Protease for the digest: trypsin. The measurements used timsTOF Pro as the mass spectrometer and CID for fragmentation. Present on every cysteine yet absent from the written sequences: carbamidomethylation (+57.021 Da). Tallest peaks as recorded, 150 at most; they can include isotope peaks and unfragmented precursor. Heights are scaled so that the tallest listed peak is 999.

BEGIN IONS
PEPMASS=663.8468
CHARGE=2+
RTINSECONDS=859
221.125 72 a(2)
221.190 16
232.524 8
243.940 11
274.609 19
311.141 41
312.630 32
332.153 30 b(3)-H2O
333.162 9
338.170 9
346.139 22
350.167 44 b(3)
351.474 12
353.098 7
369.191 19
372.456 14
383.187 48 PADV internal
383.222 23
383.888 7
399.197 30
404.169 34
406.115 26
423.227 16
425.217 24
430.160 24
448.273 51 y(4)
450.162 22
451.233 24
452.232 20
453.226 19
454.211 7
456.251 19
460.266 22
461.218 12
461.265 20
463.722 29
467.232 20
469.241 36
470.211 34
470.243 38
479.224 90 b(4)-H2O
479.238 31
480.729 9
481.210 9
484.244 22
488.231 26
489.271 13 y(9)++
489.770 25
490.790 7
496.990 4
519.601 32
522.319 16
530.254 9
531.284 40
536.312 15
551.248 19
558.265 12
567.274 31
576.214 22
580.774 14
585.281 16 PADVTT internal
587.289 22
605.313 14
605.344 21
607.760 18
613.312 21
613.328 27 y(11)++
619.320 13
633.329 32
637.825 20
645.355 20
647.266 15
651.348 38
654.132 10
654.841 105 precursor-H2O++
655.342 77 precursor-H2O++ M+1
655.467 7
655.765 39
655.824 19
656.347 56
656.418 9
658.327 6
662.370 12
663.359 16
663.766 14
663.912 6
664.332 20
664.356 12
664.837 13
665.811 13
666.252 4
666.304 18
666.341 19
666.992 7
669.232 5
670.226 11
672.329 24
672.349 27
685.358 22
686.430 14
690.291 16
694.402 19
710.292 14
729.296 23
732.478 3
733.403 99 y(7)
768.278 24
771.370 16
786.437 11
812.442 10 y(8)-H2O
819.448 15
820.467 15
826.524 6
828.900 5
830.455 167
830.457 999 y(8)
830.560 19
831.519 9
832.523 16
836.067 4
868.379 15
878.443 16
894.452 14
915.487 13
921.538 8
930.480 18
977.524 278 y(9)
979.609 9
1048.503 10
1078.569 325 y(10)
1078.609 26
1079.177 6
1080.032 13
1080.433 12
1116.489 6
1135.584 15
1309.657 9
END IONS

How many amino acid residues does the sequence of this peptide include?
Length: 12 residues.

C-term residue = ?
Lysine (K).

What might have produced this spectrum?
TFTFPADVTTVK
Probability: 99%
Other contenders: none

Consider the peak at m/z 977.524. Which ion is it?
Ion y(9) is the peak at m/z 977.524: the last 9 residues (FPADVTTVK), charge 1+.

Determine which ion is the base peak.
m/z: 830.457 | Ion: y(8) | Description: the last 8 residues (PADVTTVK), charge 1+

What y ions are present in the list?
y4, y7, y8, y9, y10 and y11.

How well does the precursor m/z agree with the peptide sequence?
The calculated m/z equals 663.8506; accordingly, the error equals -5.8 ppm.